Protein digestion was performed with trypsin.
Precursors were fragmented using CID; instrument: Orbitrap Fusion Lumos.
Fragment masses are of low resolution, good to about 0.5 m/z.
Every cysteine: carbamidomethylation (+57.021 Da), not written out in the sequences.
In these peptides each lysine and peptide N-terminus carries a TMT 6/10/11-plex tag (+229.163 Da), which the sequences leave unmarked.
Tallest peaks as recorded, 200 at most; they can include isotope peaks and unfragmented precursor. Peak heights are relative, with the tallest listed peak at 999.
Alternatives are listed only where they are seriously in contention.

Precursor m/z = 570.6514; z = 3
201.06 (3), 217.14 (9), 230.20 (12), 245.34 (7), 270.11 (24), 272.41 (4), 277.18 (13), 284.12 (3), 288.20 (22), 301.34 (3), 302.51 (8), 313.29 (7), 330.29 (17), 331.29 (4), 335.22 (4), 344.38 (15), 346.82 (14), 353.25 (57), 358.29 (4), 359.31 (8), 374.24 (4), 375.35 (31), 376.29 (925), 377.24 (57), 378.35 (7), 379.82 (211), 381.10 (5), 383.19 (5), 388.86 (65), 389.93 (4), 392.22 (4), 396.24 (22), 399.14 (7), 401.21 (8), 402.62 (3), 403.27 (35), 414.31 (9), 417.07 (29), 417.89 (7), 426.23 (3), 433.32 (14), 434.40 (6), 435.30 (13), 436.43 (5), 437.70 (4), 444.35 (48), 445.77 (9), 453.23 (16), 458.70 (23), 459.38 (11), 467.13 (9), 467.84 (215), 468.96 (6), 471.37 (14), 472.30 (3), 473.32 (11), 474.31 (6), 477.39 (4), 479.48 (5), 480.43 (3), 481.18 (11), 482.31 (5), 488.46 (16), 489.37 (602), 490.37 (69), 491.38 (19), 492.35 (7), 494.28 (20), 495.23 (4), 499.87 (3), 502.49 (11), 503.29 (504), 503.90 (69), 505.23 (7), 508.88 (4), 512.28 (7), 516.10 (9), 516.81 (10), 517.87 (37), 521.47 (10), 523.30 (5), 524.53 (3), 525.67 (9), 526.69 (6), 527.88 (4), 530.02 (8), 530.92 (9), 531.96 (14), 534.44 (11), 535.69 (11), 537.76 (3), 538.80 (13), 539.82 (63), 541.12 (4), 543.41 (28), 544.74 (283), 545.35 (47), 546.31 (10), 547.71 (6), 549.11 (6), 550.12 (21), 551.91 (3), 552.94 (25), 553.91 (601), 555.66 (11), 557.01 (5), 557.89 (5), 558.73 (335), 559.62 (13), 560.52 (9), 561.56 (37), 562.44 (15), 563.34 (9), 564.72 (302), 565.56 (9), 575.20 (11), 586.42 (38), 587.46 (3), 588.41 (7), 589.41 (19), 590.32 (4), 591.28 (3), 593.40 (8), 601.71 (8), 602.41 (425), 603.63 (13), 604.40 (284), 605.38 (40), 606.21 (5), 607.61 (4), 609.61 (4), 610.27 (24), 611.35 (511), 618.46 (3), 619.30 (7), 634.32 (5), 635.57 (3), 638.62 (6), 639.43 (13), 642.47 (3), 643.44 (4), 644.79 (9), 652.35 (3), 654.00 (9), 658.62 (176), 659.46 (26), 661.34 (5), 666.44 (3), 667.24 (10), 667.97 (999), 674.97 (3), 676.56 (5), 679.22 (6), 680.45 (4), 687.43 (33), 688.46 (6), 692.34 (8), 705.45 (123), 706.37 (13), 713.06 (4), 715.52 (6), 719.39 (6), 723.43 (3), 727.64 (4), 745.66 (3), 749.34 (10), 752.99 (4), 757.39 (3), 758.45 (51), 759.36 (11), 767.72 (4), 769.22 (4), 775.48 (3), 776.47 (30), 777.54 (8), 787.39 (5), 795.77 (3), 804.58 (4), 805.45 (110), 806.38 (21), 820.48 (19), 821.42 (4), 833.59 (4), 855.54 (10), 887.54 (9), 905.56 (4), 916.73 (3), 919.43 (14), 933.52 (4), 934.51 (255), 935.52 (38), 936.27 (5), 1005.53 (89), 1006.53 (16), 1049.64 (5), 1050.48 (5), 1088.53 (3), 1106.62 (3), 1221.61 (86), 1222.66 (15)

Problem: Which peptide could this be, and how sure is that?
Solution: ALEDFEATDLK, 0.99

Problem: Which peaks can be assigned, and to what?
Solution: 353.25 y(4)^2+, 376.29 y(1), 377.24 y(1) isotope, 379.82 y(5)-H2O^2+, 388.86 y(5)^2+, 396.24 b(2)-H2O, 403.27 b(5)^2+, 444.35 y(6)-H2O^2+, 467.84 b(6)^2+, 489.37 y(2), 490.37 y(2) isotope, 503.29 b(7)^2+, 517.87 y(7)-H2O^2+, 543.41 b(3), 544.74 b(8)-H2O^2+, 553.91 b(8)^2+, 564.72 precursor-H2O^3+, 586.42 y(3)-H2O, 587.46 y(3)-H2O isotope, 602.41 b(9)-H2O^2+, 604.40 y(3), 605.38 y(3) isotope, 611.35 b(9)^2+, 667.97 b(10)^2+, 687.43 y(4)-H2O, 688.46 y(4)-H2O isotope, 705.45 y(4), 706.37 y(4) isotope, 758.45 y(5)-H2O, 759.36 y(5)-H2O isotope, 776.47 y(5), 777.54 y(5) isotope, 805.45 b(5), 806.38 b(5) isotope, 934.51 b(6), 935.52 b(6) isotope, 1005.53 b(7), 1006.53 b(7) isotope, 1221.61 b(9), 1222.66 b(9) isotope

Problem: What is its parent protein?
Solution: Zinc finger protein 318 (ZNF318, Q5VUA4), residues 1997 to 2007.

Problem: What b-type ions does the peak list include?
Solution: b3, b5, b6, b7, b8, b9 and b10.

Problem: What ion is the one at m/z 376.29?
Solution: The signal at m/z 376.29 corresponds to y(1), namely the last residue (K), charge 1+.